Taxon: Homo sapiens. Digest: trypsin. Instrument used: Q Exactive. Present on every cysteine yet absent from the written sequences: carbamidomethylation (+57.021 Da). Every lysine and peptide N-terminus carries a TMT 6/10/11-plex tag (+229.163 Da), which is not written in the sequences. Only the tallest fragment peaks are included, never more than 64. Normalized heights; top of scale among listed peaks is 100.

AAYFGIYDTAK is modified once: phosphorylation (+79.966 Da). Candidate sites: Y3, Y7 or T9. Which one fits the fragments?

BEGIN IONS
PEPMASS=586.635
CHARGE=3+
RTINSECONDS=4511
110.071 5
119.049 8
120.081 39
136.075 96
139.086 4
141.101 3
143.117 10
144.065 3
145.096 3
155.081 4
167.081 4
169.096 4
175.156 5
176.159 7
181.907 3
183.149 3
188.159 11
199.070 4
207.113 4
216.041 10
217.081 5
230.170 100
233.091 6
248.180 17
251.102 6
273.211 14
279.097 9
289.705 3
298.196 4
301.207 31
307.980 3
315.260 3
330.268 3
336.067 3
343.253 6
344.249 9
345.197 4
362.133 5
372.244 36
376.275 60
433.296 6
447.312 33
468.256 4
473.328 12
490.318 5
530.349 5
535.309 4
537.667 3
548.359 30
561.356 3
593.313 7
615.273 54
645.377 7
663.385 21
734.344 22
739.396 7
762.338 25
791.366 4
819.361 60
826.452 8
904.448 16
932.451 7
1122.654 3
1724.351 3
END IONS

With the modification on Y3 there is a fit to b3 at 615.273, b4 at 762.338 and b5 at 819.361; with it on Y7 there is not. Judged by y3 at 548.359, b3 at 615.273 and b5 at 819.361, the fit is to Y3 and not to T9. Modified at Y3: AAY(ph)FGIYDTAK.

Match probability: 99%
Marked peaks: 120.08 immonium F, 136.08 immonium Y, 199.07 int DT-H2O, 216.04 immonium Y(ph), 217.08 int DT, 230.17 intact tag, 251.10 int YD-CO, 273.21 a1, 279.10 int YD, 301.21 b1, 344.25 a2, 372.24 b2, 376.28 y1, 447.31 y2, 530.35 y3-H2O, 548.36 y3, 615.27 b3, 645.38 y4-H2O, 663.39 y4, 734.34 a4, 762.34 b4, 791.37 a5, 819.36 b5, 826.45 y5, 904.45 a6, 932.45 b6